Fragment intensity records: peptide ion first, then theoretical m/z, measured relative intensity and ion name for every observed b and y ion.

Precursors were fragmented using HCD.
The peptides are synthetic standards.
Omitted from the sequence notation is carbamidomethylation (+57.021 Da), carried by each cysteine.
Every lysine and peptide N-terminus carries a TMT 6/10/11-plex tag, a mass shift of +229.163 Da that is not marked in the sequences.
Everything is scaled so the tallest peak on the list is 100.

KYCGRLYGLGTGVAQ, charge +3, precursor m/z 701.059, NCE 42
147.076 | 100 [y1]
218.114 | 44 [y2]
294.218 | 8 [b1^2]
455.765 | 4 [b3^2]
562.326 | 17 [b5^2]
587.428 | 26 [b1]
700.400 | 13 [b7^2]
728.910 | 16 [b8^2]
750.491 | 3 [b2]
785.452 | 14 [b9^2]
813.963 | 18 [b10^2]
864.487 | 17 [b11^2]
892.998 | 34 [b12^2]
942.532 | 4 [b13^2]

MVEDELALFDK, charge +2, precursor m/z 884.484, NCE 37
361.211 | 55 [b1]
376.276 | 100 [y1]
460.279 | 29 [b2]
491.303 | 23 [y2]
589.322 | 22 [b3]
590.327 | 3 [y8^2]
638.371 | 36 [y3]
704.349 | 62 [b4]
751.455 | 27 [y4]
822.492 | 26 [y5]
833.391 | 53 [b5]
935.576 | 14 [y6]
946.475 | 41 [b6]
1017.512 | 51 [b7]
1064.619 | 18 [y7]
1130.596 | 23 [b8]
1179.646 | 10 [y8]
1277.665 | 6 [b9]
1308.688 | 11 [y9]
1392.692 | 17 [b10]
1407.757 | 11 [y10]

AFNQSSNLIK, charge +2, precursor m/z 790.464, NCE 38
301.207 | 72 [b1]
376.276 | 100 [y1]
448.276 | 31 [b2]
489.360 | 34 [y2]
562.319 | 27 [b3]
602.444 | 15 [y3]
690.377 | 21 [b4]
716.487 | 10 [y4]
777.409 | 13 [b5]
803.519 | 13 [y5]
864.441 | 9 [b6]
890.551 | 16 [y6]
978.484 | 30 [b7]
1018.609 | 6 [y7]
1091.568 | 21 [b8]
1132.652 | 8 [y8]
1204.652 | 13 [b9]
1279.721 | 8 [y9]